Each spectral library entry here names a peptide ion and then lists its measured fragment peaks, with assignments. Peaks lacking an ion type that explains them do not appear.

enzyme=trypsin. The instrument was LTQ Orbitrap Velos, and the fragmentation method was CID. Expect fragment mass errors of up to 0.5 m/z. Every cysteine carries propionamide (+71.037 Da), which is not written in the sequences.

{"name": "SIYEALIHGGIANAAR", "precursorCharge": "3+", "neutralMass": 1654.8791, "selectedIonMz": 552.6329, "MZ": [728.50, 486.00, 646.83, 615.42, 502.32, 577.88, 433.79, 613.49, 173.06], "int": [100.0, 13.4, 5.9, 5.1, 4.9, 4.3, 4.1, 4.0, 3.2], "assignment": ["y14^2", "y14^3", "y13^2", "y6", "y5", "b11^2", "y9^2", "b12^2", "a2"]}
Estimated confidence: 99%

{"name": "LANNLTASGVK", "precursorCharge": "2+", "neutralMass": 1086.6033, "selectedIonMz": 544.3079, "MZ": [562.31, 535.09, 526.41, 903.50, 452.33, 675.42, 527.36, 461.27, 509.25, 789.45, 563.29, 904.47, 941.48, 390.24, 942.49, 413.23, 676.37, 924.45, 396.19, 185.12, 974.64, 303.19], "int": [100.0, 78.2, 68.6, 64.7, 39.2, 30.3, 28.9, 26.8, 26.0, 24.7, 18.4, 18.4, 18.0, 12.1, 10.4, 9.6, 9.5, 8.9, 8.9, 8.8, 8.8, 7.5], "assignment": ["y6", "prec-H2O^2", "b5", "y9", "y9^2", "y7", "b5 M+1", "y5", "b5-NH3", "y8", "y6 M+1", "y9 M+1", "b10", "y4", "b10 M+1", "b4", "y7 M+1", "b10-NH3", "b4-NH3", "b2", "y10", "y3"]}
Estimated confidence: 99%